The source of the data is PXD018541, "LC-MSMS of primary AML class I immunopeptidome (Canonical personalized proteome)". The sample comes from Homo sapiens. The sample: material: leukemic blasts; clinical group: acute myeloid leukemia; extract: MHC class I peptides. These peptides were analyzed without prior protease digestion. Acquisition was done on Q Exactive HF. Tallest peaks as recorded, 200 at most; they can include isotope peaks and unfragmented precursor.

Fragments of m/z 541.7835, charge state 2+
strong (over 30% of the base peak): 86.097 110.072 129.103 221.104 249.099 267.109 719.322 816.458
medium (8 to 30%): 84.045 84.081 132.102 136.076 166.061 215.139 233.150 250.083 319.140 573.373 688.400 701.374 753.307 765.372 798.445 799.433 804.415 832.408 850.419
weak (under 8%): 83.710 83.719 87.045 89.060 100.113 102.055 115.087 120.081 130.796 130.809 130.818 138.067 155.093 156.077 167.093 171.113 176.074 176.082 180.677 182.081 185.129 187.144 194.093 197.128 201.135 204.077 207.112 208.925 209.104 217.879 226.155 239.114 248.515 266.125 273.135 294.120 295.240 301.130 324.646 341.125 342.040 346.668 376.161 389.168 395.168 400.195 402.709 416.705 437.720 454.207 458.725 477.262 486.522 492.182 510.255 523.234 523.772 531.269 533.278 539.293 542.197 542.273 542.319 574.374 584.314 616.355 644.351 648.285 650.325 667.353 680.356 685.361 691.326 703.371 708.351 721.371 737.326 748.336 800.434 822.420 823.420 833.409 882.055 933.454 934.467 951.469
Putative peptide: EHQDRALTL
Probability: 0.99
Modified residues: none
Elemental formula: C45H75N15O16
Precursor error: +0.8 ppm
Explained intensity: 59%
Protein match: MHC class II transactivator (CIITA, P33076)
Protein positions: 589-597
Observed mass: 1081.552 Da
Ions assigned:
132.102,y1
233.150,y2
573.373,y5
688.400,y6
816.458,y7
477.262,y8²⁺
267.109,b2
395.168,b3
850.419,b7
951.469,b8
215.139,y2-H2O
798.445,y7-H2O
799.433,y7-NH3
249.099,b2-H2O
492.182,b4-H2O
648.285,b5-H2O
324.646,b5-H2O²⁺
719.322,b6-H2O
832.408,b7-H2O
416.705,b7-H2O²⁺
933.454,b8-H2O
102.055,a1
239.114,a2
822.420,a7
185.129,int(AL)
266.125,int(HQ)
400.195,int(QDR)
84.045,immonium E-H2O
86.097,immonium L/I
110.072,immonium H
574.374,y5+i
800.434,y7-NH3+i
823.420,a7+i
833.409,b7-H2O+i